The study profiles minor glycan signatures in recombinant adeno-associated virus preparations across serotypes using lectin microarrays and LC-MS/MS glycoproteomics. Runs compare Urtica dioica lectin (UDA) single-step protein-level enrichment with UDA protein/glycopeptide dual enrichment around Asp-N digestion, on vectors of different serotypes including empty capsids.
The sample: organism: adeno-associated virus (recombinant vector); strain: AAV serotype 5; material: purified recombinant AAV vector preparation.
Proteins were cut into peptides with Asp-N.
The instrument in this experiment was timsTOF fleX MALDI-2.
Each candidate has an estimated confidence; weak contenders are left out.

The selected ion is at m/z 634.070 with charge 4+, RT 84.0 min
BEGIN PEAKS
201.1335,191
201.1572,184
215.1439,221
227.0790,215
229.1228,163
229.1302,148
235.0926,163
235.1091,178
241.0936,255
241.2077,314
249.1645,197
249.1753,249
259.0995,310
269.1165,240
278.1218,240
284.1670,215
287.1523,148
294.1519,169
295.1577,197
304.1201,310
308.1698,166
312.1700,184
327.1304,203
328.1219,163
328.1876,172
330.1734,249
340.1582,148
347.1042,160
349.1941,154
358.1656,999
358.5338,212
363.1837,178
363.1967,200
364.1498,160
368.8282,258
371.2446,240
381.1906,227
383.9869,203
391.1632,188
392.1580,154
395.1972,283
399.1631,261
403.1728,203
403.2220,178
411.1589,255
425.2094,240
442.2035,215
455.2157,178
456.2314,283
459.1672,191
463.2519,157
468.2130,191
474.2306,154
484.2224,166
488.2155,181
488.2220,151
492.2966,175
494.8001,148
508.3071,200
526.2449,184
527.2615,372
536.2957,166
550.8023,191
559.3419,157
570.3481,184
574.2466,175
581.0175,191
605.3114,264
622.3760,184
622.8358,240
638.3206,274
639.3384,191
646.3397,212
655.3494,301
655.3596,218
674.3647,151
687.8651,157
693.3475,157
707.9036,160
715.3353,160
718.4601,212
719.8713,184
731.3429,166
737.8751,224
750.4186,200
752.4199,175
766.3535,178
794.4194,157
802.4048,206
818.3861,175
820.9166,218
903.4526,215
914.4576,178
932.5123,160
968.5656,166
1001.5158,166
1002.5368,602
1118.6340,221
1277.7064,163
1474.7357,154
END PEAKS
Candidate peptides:
#1 DLEMQIESLTEELAYLKKNHE (prob. 90%)
Modified residues: none
Formula: C110H177N27O39S
Calculated mass: 2532.2418 Da
Precursor neutral mass: 2532.251 Da
Cleavage: one end was not made by the enzyme
Residues whose order the peaks leave open: M4-S8, T10-E11, E12-L13, A14-L16, N19-E21
Peaks accounted for: b2 = 229.1228, b3 = 358.1656, y3 = 399.1631, y4 = 527.2615, y20++++ = 605.3114, y10++ = 622.8358, y5-NH3 = 638.3206, y5 = 655.3494, y12++ = 737.8751, y6-H2O = 750.4186, y13++ = 794.4194, y7-NH3 = 914.4576, y8 = 1002.5368, y12 = 1474.7357